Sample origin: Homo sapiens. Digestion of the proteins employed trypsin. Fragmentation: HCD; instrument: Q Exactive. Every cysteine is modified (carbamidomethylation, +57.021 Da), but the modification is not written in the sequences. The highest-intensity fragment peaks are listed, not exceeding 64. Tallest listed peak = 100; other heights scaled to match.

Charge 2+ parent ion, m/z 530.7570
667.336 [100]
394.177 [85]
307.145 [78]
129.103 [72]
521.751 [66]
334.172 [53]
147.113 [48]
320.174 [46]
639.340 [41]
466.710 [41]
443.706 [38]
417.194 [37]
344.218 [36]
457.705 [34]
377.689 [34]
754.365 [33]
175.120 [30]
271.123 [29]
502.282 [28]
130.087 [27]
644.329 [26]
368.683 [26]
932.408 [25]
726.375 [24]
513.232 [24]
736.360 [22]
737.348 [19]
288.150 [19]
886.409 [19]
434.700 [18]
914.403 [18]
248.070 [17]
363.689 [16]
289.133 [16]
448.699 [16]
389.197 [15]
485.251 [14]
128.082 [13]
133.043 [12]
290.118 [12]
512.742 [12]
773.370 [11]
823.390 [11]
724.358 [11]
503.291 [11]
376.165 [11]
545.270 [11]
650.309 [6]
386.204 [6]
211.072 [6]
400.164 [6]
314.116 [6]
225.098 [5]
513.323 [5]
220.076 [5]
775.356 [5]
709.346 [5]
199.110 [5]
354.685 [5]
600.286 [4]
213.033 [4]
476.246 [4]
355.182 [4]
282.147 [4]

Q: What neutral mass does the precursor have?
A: Neutral mass = 2 × (m/z − 1.00728) = 1059.499 Da.

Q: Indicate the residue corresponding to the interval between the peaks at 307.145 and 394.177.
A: The spacing comes out at 87.032. That corresponds to serine (S), residue mass 87.032.

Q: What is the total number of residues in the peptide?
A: Length: 8 residues.

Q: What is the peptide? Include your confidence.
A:
#1 MREIHSCK [strong, 95%]

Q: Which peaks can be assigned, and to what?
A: 129.103 [y1-H2O], 130.087 [y1-NH3], 133.043 [Imm-C(cam)], 147.113 [y1], 220.076 [internal SC-CO], 225.098 [internal HS], 248.070 [internal SC], 271.123 [b2-NH3], 288.150 [b2], 289.133 [y2-H2O], 290.118 [y2-NH3], 307.145 [y2], 334.172 [b5^2], 368.683 [b6-H2O^2], 376.165 [y3-H2O], 377.689 [b6^2], 389.197 [a3], 394.177 [y3], 400.164 [b3-NH3], 417.194 [b3], 448.699 [b7-H2O^2], 457.705 [b7^2], 513.232 [y4-H2O], 521.751 [prec-H2O^2], 639.340 [a5], 650.309 [b5-NH3], 667.336 [b5], 726.375 [a6], 736.360 [b6-H2O], 737.348 [b6-NH3], 754.365 [b6], 773.370 [y6], 886.409 [a7], 914.403 [b7]

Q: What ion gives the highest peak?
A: m/z 667.336 is identified as b5, representing the first 5 residues (MREIH), charge 1+.

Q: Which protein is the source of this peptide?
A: Gamma-crystallin S (CRYGS, P22914), residues 124 to 131.

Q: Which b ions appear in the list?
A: b2, b3, b5, b6 and b7.